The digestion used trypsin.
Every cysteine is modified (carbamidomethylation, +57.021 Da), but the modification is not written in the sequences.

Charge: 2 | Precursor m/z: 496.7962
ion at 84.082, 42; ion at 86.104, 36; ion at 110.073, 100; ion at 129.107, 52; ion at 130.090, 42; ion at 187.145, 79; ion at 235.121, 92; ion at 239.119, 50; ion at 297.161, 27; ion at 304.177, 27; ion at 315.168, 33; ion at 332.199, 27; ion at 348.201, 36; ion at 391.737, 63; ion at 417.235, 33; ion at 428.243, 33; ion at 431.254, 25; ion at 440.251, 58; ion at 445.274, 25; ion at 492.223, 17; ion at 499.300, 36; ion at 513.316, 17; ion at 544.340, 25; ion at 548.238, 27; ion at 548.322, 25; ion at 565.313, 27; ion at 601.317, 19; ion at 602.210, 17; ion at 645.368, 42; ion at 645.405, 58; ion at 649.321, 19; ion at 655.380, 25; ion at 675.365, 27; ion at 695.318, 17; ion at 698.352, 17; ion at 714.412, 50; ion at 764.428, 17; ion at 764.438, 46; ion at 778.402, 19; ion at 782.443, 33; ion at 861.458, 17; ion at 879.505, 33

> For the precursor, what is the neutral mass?
991.578 Da, found by subtracting 1.00728 from the m/z and multiplying the difference by 2.

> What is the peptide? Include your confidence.
IPHTVLNAK [firm]

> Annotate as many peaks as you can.
110.073 → immonium H
235.121 → int. PH
391.737 → y7^2+
440.251 → y8^2+
645.405 → y6
764.438 → y7-H2O
348.201 → b3
315.168 → y3-NH3
428.243 → y4-NH3
782.443 → y7
879.505 → y8
332.199 → y3
548.322 → b5
431.254 → y8-H2O^2+
445.274 → y4
544.340 → y5

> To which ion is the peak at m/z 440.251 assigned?
m/z 440.251 is assigned as y8^2+, that is, the last 8 residues (PHTVLNAK), charge 2+.

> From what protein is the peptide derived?
Protein translocase subunit SecA (secA, O25475, Helicobacter pylori), residues 463 to 471.